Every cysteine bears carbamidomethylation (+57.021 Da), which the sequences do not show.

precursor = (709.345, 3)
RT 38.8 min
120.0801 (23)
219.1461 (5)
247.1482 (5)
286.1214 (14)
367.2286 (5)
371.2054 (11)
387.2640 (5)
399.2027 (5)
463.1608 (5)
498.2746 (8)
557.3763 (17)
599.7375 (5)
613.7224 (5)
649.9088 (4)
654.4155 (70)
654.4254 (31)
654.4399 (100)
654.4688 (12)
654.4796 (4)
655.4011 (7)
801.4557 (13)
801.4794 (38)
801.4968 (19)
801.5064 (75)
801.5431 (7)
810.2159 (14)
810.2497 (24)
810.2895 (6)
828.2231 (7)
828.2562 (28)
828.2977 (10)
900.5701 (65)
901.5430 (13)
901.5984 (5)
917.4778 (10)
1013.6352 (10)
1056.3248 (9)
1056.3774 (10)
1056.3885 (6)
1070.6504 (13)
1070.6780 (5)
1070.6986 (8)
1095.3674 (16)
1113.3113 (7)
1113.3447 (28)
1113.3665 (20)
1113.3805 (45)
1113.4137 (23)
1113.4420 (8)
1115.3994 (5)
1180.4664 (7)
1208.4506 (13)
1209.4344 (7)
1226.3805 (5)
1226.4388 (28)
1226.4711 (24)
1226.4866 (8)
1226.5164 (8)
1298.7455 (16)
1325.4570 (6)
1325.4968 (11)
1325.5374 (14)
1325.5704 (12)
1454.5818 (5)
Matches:
1. YGECCGTPMGIVFPGLVLR | 0.90
Monoisotopic mass: 2125.0159 Da | Matched intensity: 39% | Order taken from the database: Y1-T7, P8-M9, G15-L16, V17-R19
Peaks accounted for: 387.2640 y3, 557.3763 y5, 654.4254 y6, 801.4968 y7, 900.5701 y8, 1013.6352 y9, 1070.6780 y10, 1298.7455 y12, 649.9088 y12++, 828.2562 b7, 1056.3774 b9, 1113.3805 b10, 1226.4711 b11, 1325.5374 b12, 810.2497 b7-H2O, 1095.3674 b10-H2O, 1208.4506 b11-H2O, 1454.5818 b13-H2O, 286.1214 internal PMG, 367.2286 internal PGLV, 399.2027 internal PMGI, 498.2746 internal PMGIV, 120.0801 immonium F, 1209.4344 b11-H2O 13C

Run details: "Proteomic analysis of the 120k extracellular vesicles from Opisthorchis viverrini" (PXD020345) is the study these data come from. Species: Opisthorchis viverrini. Conditions of this sample: material: 120k extracellular vesicles from adult worm excretory/secretory products; medium: RPMI 1640 with 1% glucose; extract: intravesicular cargo proteins (sonication release); fraction: gel slice 4. The sample was digested using trypsin. Spectra from TripleTOF 6600.